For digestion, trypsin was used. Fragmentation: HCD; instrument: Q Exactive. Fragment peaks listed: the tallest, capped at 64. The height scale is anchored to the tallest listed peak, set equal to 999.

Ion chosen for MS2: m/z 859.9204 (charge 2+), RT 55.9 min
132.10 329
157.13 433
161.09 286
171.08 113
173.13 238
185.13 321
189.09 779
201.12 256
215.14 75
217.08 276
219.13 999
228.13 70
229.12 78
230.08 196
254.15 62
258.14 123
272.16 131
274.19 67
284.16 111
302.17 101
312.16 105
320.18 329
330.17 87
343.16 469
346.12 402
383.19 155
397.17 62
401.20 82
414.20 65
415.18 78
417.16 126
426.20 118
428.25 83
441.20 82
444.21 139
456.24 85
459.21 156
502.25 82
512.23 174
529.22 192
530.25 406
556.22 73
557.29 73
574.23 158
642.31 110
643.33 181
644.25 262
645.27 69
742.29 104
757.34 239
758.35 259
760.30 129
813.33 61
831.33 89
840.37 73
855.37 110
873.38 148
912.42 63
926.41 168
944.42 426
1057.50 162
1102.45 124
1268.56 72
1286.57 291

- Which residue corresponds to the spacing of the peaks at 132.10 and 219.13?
  Delta = 87.03; match: serine (S) (residue mass 87.03).

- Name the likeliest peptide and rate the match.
  AISEELDN[+0.9840]ALNDITSL
Conf.: 99%

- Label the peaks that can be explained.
  132.10 -> y1 | 157.13 -> a2 | 161.09 -> int. TS-CO | 171.08 -> int. TS-H2O | 185.13 -> b2 | 189.09 -> int. TS | 201.12 -> y2-H2O | 215.14 -> int. IT | 217.08 -> int. SE | 219.13 -> y2 | 228.13 -> int. LN | 229.12 -> int. LD | 230.08 -> int. ND | 254.15 -> b3-H2O | 272.16 -> b3 | 302.17 -> y3-H2O | 312.16 -> int. ISE-H2O | 320.18 -> y3 | 330.17 -> int. ISE | 343.16 -> int. LND | 346.12 -> int. SEE | 383.19 -> b4-H2O | 401.20 -> b4 | 414.20 -> int. N[+0.9840]ALN | 415.18 -> int. LDN[+0.9840]A | 444.21 -> int. NDIT | 456.24 -> int. LNDI | 459.21 -> int. ISEE | 502.25 -> a5 | 512.23 -> b5-H2O | 530.25 -> b5 | 643.33 -> b6 | 758.35 -> b7 | 855.37 -> b8-H2O | 873.38 -> b8 | 926.41 -> b9-H2O | 944.42 -> b9 | 1057.50 -> b10 | 1268.56 -> b12-H2O | 1286.57 -> b12

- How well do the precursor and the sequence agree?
  That is an error of +0.3 ppm, since the calculated m/z is 859.9202.

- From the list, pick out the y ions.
  y1, y2 and y3.

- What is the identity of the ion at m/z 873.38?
  The signal at m/z 873.38 corresponds to b8, namely the first 8 residues (AISEELDN), charge 1+.

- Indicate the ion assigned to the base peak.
  The ion at m/z 219.13 is y2, corresponding to the last 2 residues (SL), charge 1+.